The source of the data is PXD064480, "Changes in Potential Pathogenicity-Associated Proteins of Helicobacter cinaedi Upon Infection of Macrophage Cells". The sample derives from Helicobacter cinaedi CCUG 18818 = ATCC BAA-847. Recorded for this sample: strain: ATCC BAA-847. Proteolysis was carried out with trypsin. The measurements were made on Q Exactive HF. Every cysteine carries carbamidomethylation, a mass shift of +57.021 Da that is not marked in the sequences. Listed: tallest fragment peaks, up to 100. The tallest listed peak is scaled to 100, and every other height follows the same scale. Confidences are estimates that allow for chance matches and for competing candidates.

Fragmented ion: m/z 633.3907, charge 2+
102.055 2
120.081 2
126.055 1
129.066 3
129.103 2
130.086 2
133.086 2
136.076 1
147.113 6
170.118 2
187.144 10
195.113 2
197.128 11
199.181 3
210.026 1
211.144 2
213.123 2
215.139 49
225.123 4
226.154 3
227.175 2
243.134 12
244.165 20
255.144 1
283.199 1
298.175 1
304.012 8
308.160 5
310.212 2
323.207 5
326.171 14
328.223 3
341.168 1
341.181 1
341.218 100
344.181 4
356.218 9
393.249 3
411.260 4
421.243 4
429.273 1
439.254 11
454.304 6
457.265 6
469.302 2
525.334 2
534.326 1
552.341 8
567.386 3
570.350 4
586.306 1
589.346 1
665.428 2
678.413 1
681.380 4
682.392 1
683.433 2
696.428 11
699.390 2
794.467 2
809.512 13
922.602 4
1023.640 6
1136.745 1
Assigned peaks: 102.055 -> a1+ | 129.103 -> y1-H2O+ | 130.086 -> y1-NH3+ | 147.113 -> y1+ | 195.113 -> internal PP | 199.181 -> internal LL-CO | 211.144 -> internal LP | 215.139 -> a2+ | 225.123 -> b2-H2O+ | 226.154 -> y2-H2O+ | 227.175 -> internal LL | 243.134 -> b2+ | 244.165 -> y2+ | 310.212 -> internal ITL-H2O | 323.207 -> y3-H2O+ | 326.171 -> b3-H2O+ | 328.223 -> internal ITL | 341.218 -> y3+ | 344.181 -> b3+ | 356.218 -> internal LLE | 429.273 -> a4+ | 439.254 -> b4-H2O+ | 454.304 -> y4+ | 457.265 -> b4+ | 469.302 -> internal LLEL | 552.341 -> b5-H2O+ | 567.386 -> y5+ | 570.350 -> b5+ | 678.413 -> y6-H2O+ | 681.380 -> b6-H2O+ | 696.428 -> y6+ | 699.390 -> b6+ | 794.467 -> b7-H2O+ | 809.512 -> y7+ | 922.602 -> y8+ | 1023.640 -> y9+
ID: EITLLELLPPK
Assignment confidence: near certain
Modifications: none
Formula: C60H104N12O17
Theoretical neutral mass: 1264.7642 Da
Share of listed intensity explained: 81%
Backbone bonds with an ion: 9 of 10
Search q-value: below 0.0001
Measured neutral mass: 1264.767 Da